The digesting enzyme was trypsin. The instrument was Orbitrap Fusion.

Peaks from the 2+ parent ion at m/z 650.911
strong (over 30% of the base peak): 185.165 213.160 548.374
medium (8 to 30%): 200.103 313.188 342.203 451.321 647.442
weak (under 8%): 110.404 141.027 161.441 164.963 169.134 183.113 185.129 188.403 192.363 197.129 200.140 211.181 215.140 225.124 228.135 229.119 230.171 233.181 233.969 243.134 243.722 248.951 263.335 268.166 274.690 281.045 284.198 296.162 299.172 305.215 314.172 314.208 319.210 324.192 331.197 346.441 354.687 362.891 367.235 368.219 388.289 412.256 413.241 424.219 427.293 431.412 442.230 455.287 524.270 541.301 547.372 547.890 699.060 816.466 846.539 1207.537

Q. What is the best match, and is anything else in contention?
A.
#1 LVEIAQVPK(+304.21), 0.99

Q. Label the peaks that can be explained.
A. internal VP-CO = 169.134, internal IA = 185.129, a2 = 185.165, internal VP = 197.129, internal AQ = 200.103, internal QV-CO = 200.140, b2 = 213.160, internal EI-CO = 215.140, internal EI-H2O = 225.124, internal QV = 228.135, internal VE = 229.119, internal EI = 243.134, internal EIA-H2O = 296.162, internal AQV = 299.172, cleaved tag = 305.215, internal IAQ = 313.188, internal EIA = 314.172, a3 = 314.208, b3-H2O = 324.192, b3 = 342.203, internal IAQV = 412.256, internal VEIA = 413.241, a4 = 427.293, internal EIAQ = 442.230, y1 = 451.321, b4 = 455.287, y2 = 548.374, y3 = 647.442, y5 = 846.539